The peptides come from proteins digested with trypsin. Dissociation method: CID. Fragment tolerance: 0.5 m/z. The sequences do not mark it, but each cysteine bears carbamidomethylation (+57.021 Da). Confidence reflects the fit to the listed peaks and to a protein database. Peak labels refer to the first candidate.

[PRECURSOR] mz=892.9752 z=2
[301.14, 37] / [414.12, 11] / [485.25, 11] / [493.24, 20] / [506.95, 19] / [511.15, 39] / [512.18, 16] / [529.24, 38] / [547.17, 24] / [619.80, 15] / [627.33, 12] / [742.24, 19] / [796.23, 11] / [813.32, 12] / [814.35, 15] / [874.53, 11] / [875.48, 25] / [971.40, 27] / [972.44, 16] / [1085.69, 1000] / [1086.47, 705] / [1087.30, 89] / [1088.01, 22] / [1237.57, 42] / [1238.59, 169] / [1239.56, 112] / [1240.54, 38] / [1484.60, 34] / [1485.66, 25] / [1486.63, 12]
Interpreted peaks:
mz,ion
301.14,y3
414.12,y4
485.25,y5
627.33,y7
742.24,y8
813.32,y9
971.40,y11
1238.59,y14
547.17,b6
814.35,b9
972.44,b11
1484.60,b17
529.24,b6-H2O
1239.56,y14 13C
1485.66,b17 13C
Match: STASSIPGLSAAN[Deamidated]AAALPGK
Confidence: 0.90
PTMs: deamidation on N13
Calculated monoisotopic mass: 1783.9316 Da
Matched intensity: 21%
Cleavages seen: 8 of 19
Measured neutral mass: 1783.936 Da